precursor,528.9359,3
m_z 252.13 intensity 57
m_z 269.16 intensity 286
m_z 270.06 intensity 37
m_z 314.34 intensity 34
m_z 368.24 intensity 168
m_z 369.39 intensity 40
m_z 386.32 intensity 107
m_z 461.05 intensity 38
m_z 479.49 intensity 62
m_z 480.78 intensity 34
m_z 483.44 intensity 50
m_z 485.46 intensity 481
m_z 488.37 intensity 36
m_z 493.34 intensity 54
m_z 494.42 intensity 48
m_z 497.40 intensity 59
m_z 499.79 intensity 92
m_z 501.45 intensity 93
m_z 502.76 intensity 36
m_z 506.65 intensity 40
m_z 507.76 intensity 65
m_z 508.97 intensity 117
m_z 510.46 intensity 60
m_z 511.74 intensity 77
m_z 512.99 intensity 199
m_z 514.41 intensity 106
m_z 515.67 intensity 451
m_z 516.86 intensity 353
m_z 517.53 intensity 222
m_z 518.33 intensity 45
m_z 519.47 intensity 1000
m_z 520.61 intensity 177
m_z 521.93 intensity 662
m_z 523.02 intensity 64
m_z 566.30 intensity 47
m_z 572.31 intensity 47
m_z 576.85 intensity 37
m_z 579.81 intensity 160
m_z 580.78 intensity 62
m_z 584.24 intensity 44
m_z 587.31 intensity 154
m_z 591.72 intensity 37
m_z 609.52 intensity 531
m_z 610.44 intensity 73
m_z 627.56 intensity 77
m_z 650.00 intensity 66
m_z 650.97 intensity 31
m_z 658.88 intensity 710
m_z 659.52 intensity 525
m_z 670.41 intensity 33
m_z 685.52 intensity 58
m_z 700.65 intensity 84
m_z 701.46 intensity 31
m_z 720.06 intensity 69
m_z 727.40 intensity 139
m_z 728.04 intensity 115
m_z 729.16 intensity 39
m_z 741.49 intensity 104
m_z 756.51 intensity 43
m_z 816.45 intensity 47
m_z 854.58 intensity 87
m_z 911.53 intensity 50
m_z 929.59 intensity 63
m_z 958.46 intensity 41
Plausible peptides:
- MHVSESSAELKPAAK, probability 99%
Elemental formula: C67H113N19O23S
Theoretical neutral mass: 1583.7977 Da
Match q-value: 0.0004
Protein: Uncharacterized protein (CHLRE_07g347150v5, A0A2K3DL15)
Position in protein: 78-92
Measured neutral mass: 1583.786 Da
Order taken from the database: S4-E5, S6-A8, P12-A14
Ions assigned: b_2 (269.16) | b_3 (368.24) | b_3 isotope (369.39) | y_4 (386.32) | y_14^3 (485.46) | y_5-NH3 (497.40) | y_10^2 (501.45) | y_5 (514.41) | b_5 (584.24) | y_12^2 (609.52) | y_6 (627.56) | y_13^2 (658.88) | b_14^2 (720.06) | y_14^2 (727.40) | y_7 (756.51) | b_9 (958.46)

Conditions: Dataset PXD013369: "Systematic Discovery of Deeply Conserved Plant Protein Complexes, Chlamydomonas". Material from Chlamydomonas reinhardtii was analysed. Digest: trypsin. Fragment masses are of low resolution, good to about 0.5 m/z.